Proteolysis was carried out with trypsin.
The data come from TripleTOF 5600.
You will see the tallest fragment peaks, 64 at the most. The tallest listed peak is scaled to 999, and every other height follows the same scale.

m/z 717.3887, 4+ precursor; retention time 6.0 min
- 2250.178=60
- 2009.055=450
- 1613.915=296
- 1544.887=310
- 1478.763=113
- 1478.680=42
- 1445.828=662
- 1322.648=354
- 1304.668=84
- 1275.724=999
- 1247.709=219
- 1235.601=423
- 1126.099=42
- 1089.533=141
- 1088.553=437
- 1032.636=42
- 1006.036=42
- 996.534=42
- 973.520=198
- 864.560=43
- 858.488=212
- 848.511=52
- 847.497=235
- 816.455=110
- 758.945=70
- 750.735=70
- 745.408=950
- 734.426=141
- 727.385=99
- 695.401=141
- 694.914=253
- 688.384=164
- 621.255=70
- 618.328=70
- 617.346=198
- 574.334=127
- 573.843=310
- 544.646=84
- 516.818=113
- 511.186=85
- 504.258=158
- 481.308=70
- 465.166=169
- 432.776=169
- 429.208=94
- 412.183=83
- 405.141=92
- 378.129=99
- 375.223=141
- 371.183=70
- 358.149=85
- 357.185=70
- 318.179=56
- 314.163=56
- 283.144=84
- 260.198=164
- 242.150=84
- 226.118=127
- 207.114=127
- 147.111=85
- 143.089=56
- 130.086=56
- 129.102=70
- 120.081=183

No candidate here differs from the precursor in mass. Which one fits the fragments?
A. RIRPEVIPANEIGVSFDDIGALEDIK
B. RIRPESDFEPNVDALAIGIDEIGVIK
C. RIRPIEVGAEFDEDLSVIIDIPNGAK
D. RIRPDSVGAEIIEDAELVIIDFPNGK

Candidate A, RIRPEVIPANEIGVSFDDIGALEDIK. Tally of matched b and y ions: 27 for A, 2 for B, 2 for C and 2 for D.

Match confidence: confident, 99%
Marked peaks:
- 120.081: immonium F
- 129.102: y_1-H2O
- 130.086: y_1-NH3
- 147.111: y_1
- 242.150: int IGA
- 260.198: y_2
- 318.179: b_5-NH3(2+)
- 375.223: y_3
- 378.129: int FDD
- 412.183: int PANE
- 432.776: b_7(2+)
- 481.308: b_8(2+)
- 504.258: y_4
- 516.818: b_9(2+)
- 544.646: b_15(3+)
- 573.843: b_10(2+)
- 617.346: y_5
- 688.384: y_6
- 694.914: b_12(2+)
- 727.385: y_7-H2O
- 734.426: b_6-NH3
- 745.408: y_7
- 750.735: b_21(3+)
- 816.455: b_15(2+)
- 858.488: y_8
- 973.520: y_9
- 1032.636: b_9
- 1088.553: y_10
- 1235.601: y_11
- 1275.724: b_11
- 1322.648: y_12
- 1445.828: b_13
- 1478.763: y_14
- 1544.887: b_14
- 1613.915: b_15-H2O
- 2009.055: b_18
- 2250.178: b_21